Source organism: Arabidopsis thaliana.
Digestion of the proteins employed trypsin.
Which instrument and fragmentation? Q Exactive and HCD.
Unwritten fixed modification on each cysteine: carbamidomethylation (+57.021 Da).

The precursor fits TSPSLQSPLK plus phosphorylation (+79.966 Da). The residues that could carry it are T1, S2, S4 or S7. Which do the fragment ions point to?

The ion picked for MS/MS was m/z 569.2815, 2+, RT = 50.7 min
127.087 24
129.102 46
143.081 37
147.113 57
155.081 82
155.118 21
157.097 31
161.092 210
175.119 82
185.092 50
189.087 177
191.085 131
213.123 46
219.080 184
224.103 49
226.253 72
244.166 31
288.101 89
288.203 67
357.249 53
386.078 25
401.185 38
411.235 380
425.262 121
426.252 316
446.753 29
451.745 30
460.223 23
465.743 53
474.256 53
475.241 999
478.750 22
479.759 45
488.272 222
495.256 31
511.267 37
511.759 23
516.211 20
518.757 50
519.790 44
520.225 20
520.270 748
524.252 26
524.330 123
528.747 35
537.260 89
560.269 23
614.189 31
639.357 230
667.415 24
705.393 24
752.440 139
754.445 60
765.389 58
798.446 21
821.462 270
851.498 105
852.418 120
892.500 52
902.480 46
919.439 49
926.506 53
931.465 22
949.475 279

The modified residue is S7: TSPSLQS(ph)PLK. There is a fit between y4 at 524.252 and y6 at 765.389 and S7, and none between y4 at 524.252 and y6 at 765.389 and S4. The ion evidence from b2 at 189.087, y8++ at 475.241 and y8 at 949.475 matches a modified S7 and not a modification on S2. S7 fits b2 at 189.087, y8++ at 475.241 and y8 at 949.475; the alternative, T1, fails to.

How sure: almost certain
Peak assignments:
m/z 475.24: y8++
m/z 426.25: y8-H3PO4++
m/z 949.48: y8
m/z 161.09: a2
m/z 189.09: b2
m/z 852.42: y7
m/z 851.50: y8-H3PO4
m/z 754.45: y7-H3PO4
m/z 765.39: y6
m/z 147.11: y1
m/z 357.25: y3
m/z 518.76: y9++
m/z 129.10: y1-H2O
m/z 524.25: y4
m/z 667.42: y6-H3PO4
m/z 931.47: y8-H2O